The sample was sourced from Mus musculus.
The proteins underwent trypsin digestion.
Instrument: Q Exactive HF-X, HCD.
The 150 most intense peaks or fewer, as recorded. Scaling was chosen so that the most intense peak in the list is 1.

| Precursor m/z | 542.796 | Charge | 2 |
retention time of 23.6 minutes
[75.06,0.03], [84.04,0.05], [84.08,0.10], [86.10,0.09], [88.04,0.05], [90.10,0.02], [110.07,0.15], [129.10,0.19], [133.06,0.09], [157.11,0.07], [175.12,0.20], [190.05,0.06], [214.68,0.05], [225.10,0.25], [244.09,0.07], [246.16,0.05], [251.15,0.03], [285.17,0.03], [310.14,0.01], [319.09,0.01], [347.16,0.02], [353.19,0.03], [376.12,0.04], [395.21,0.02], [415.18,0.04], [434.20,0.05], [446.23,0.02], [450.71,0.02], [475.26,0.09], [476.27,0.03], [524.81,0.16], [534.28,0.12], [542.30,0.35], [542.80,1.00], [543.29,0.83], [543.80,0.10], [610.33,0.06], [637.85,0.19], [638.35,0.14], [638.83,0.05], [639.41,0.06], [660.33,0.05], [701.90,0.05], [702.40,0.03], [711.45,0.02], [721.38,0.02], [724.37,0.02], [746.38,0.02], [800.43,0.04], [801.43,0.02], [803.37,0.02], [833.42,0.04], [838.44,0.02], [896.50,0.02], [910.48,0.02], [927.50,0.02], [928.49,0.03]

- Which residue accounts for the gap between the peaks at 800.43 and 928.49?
  The difference is 128.06, which corresponds to glutamine (Q), residue mass 128.06.

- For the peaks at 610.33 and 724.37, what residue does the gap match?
  A gap of 114.04 fits asparagine (N), residue mass 114.04.

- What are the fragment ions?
  precursor++ (542.80), y1 (175.12), precursor-NH3++ (534.28), immonium L/I (86.10), y4 (475.26), y1-H2O (157.11), b5 (610.33), immonium D (88.04), immonium Q-NH3 (84.04), y7 (800.43), y8 (928.49), b2 (285.17), y4 isotope (476.27), b6 (724.37), b8 (910.48), y7 isotope (801.43)

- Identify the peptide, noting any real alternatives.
  RQPIDNVSR
Confidence: 0.99
Alternatives: none

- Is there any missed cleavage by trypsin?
  The missed-cleavage count is 1, with no cut after R1.

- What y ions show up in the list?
  y1, y4, y7 and y8.